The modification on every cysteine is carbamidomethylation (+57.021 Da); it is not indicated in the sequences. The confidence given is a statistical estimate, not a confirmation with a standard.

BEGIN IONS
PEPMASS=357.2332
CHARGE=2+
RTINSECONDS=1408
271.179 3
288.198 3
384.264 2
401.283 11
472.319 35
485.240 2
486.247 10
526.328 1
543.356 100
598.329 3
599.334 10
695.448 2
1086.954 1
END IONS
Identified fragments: 271.179 = y2-NH3 | 288.198 = y2 | 384.264 = y3-NH3 | 401.283 = y3 | 472.319 = y4 | 526.328 = y5-NH3 | 543.356 = y5
Putative peptide: GLAAILR, 85% / GIAAILR, 10%
PTMs: none
Formula: C32H60N10O8
Calculated monoisotopic mass: 712.4596 Da
Mass error: -10.8 ppm
Share of listed intensity explained: 85%
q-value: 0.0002
Measured neutral mass: 712.452 Da

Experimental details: The sample comes from Periconia digitata. Recorded for this sample: strain: Y3 (CNCM I-4278); material: mycelium. The digestion used trypsin. Source instrument: timsTOF Pro.